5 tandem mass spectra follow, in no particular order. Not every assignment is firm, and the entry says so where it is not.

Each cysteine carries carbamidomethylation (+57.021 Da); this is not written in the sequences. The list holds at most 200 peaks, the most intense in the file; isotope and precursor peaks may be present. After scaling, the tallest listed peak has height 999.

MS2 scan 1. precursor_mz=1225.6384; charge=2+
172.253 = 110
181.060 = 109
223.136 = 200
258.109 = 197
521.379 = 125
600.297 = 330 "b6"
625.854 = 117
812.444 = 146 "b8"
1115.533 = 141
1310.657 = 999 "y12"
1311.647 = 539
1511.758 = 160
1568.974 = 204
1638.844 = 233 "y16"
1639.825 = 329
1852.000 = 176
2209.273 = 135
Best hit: GVTENVIVGATVPVGTGMVDLYMK (confidence 60%); alternatively another sequence or form (confidence 40%)
Observed mass: 2449.262 Da

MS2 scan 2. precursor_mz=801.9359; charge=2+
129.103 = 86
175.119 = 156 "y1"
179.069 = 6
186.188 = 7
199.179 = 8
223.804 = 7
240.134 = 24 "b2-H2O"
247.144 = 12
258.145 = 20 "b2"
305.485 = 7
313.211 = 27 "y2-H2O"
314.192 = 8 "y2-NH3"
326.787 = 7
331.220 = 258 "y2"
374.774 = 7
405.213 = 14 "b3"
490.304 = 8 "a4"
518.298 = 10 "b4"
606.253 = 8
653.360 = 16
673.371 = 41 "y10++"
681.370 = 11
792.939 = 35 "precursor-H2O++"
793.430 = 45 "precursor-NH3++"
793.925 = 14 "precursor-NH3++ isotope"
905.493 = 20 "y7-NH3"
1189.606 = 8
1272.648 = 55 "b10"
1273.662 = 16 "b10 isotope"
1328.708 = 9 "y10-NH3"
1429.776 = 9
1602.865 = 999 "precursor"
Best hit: KEFLYSILYDRR (confidence 90%)
Mods: none
Intensity explained: 90%
Observed mass: 1601.857 Da

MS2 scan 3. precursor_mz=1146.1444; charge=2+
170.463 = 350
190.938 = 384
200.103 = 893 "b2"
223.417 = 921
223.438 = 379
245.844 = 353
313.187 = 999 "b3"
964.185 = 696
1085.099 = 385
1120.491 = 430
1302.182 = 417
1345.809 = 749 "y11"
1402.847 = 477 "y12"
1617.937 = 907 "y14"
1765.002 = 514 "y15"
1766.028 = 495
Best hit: AQLVDFSQGYLTLQQVLLVR (confidence 90%)
Mods: none
Intensity explained: 49%
Observed mass: 2290.274 Da

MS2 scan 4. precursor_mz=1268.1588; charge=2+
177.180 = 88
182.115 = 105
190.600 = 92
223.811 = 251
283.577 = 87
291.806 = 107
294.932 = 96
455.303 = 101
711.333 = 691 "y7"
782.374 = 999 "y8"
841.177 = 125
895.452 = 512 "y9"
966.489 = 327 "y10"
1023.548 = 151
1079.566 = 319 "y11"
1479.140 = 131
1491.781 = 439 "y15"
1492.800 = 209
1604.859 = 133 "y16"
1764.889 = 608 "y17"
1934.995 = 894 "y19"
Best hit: TSTPTLGICLGNQILALAGGADTYK (confidence 90%)
Mods: only the fixed ones
Intensity explained: 76%
Observed mass: 2534.303 Da

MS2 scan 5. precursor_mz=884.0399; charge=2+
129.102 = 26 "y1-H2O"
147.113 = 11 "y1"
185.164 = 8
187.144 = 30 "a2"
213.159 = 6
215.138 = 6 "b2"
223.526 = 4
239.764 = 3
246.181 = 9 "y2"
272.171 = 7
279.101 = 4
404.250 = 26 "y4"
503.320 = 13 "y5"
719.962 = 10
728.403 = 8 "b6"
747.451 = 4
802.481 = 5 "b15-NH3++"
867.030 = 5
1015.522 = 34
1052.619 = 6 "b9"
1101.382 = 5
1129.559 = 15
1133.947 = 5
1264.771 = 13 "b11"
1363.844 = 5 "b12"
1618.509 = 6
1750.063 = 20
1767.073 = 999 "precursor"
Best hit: TIDELRPVKIVVGTVK (confidence 60%); alternatively another sequence or form (confidence 40%)
Observed mass: 1766.065 Da

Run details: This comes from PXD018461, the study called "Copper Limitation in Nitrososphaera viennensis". The sample material stems from Nitrososphaera viennensis EN76. The peptides come from proteins digested with trypsin. Data were collected on Q Exactive Plus. The software merged each recognised isotope cluster into one peak at charge 1.